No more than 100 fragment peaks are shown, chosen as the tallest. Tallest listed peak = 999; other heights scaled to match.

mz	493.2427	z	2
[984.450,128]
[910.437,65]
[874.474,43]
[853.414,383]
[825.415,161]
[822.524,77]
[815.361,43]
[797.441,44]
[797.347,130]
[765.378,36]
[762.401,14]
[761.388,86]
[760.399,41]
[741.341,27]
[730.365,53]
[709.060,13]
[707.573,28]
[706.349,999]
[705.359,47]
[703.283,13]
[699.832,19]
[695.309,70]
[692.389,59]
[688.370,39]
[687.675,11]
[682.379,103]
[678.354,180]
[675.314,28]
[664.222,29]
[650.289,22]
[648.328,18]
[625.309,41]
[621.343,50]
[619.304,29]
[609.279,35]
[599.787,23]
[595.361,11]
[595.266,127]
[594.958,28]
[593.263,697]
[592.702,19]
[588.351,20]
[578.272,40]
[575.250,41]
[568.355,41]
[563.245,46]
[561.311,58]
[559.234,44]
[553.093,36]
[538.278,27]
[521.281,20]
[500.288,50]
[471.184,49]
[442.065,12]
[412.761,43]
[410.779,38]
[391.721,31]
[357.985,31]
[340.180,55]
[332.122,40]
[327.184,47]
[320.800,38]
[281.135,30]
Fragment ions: 595.266 -> y6, 593.263 -> b5, 706.349 -> b6 +I, 853.414 -> b7 +F, 910.437 -> b8 +G, 575.250 -> b5-H2O, 678.354 -> a6, 825.415 -> a7
Shortlist: {"SRFSDIFGG": "high"}
Modified residues: none; Calculated mass: 984.4665 Da; Neutral mass: 984.471 Da; Residues whose order the peaks leave open: S1-F3, S4-D5

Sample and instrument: The protease used was trypsin. Which instrument? timsTOF Pro.